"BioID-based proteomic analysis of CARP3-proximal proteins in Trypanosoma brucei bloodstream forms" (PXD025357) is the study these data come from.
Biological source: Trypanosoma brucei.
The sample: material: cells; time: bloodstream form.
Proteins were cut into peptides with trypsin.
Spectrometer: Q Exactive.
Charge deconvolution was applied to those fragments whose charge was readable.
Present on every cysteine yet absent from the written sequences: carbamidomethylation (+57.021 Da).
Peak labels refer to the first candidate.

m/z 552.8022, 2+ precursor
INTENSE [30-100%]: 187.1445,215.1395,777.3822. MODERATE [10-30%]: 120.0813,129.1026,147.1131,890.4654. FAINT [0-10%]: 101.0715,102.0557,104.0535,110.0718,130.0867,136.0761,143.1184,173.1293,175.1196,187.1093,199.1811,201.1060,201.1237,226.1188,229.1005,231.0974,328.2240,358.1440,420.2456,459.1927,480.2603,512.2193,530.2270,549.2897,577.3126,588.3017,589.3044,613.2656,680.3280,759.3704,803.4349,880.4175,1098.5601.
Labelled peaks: [(102.06, "immonium E"), (104.05, "immonium M"), (129.10, "y(1)-H2O"), (130.09, "y(1)-NH3"), (147.11, "y(1)"), (187.14, "a(2)"), (201.11, "int PM-CO"), (215.14, "b(2)"), (229.10, "int PM"), (231.10, "int ET"), (328.22, "b(3)"), (358.14, "int PME"), (420.25, "y(4)"), (459.19, "int PMET"), (530.23, "int PMETA"), (549.29, "y(5)"), (680.33, "y(6)"), (759.37, "y(7)-H2O"), (777.38, "y(7)"), (890.47, "y(8)")]
Leading candidate: TLLPMETATK
Confidence: 0.99
Other possibilities: none found
PTMs: none | Formula: C48H85N11O16S | Calculated mass: 1103.5896 Da | Error: +0.2 ppm | Cleavages seen: 6 of 9 | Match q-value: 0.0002 | Protein: Phosphatidylinositol 4-phosphate 5-kinase (Tb07.21H15.560, Q57XR1) | Residues: 765-774 | Neutral mass: 1103.590 Da | Stretches of unproven order: T1-L2, T7-T9